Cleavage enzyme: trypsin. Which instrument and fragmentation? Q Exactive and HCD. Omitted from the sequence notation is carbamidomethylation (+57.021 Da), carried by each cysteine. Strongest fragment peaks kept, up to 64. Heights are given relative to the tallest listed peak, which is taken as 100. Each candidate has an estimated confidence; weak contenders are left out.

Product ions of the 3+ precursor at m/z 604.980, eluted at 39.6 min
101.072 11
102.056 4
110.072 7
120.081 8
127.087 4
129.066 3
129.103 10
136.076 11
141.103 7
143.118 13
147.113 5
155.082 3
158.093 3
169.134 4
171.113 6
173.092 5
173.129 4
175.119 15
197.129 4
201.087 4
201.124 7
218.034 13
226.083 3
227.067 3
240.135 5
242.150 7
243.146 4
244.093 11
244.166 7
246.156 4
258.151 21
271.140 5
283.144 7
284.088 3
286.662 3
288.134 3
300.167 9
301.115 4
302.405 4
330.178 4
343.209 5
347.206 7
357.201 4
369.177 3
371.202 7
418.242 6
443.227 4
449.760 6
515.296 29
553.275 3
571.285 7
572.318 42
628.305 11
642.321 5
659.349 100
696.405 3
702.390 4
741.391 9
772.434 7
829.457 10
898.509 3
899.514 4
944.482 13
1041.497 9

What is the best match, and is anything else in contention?
1) GK[GG]AEAGLQDGISGPATAR [secure]

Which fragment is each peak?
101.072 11 imm Q
102.056 4 imm E
110.072 7 ?
120.081 8 ?
127.087 4 int GP-CO
129.066 3 int AG
129.103 10 ?
136.076 11 ?
141.103 7 ?
143.118 13 int GL-CO
147.113 5 ?
155.082 3 int GP
158.093 3 y1-NH3
169.134 4 ?
171.113 6 int GL
173.092 5 int AT
173.129 4 int IS-CO
175.119 15 y1
197.129 4 ?
201.087 4 int AE
201.124 7 int IS
218.034 13 ?
226.083 3 ?
227.067 3 ?
240.135 5 ?
242.150 7 int LQ
243.146 4 ?
244.093 11 int QD
244.166 7 ?
246.156 4 y2
258.151 21 y5²⁺
271.140 5 ?
283.144 7 b2-NH3
284.088 3 ?
286.662 3 y6²⁺
288.134 3 ?
300.167 9 b2
301.115 4 int QDG
302.405 4 ?
330.178 4 y7²⁺
343.209 5 a3
347.206 7 y3
357.201 4 ?
369.177 3 ?
371.202 7 b3
418.242 6 y4
443.227 4 int K[GG]AE
449.760 6 ?
515.296 29 y5
553.275 3 b5-H2O
571.285 7 b5
572.318 42 y6
628.305 11 b6
642.321 5 y7-NH3
659.349 100 y7
696.405 3 ?
702.390 4 ?
741.391 9 b7
772.434 7 y8
829.457 10 y9
898.509 3 ?
899.514 4 ?
944.482 13 y10
1041.497 9 b10